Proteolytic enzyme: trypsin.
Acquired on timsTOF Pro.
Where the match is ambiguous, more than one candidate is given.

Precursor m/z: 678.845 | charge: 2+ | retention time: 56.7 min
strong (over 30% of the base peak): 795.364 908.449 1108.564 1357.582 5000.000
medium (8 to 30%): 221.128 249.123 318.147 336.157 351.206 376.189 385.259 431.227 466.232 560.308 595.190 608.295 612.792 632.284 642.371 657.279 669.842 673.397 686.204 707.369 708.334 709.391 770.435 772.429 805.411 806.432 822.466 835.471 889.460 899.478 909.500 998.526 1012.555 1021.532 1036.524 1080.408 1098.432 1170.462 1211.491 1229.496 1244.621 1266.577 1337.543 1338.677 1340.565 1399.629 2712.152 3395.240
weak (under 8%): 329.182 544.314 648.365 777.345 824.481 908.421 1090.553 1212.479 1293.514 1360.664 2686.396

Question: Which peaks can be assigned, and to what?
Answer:
y3 351.206
y4 466.232
y6 708.334
y7 795.364
y8 908.449
y9 1021.532
y10 1108.564
b2 249.123
b3 336.157
y7-H2O 777.345
y10-H2O 1090.553
b3-H2O 318.147
b4-H2O 431.227
b5-H2O 544.314
a2 221.128
precursor-H2O^2+ 669.842

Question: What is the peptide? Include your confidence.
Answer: TFSILSNQDGFK
ID confidence: 99%

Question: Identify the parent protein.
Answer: Exportin-1/Importin-beta-like domain-containing protein (EDS130_LOCUS16608, A0A814JEP5, Adineta ricciae), residues 791 to 802; number of other genes with the same peptide: 1.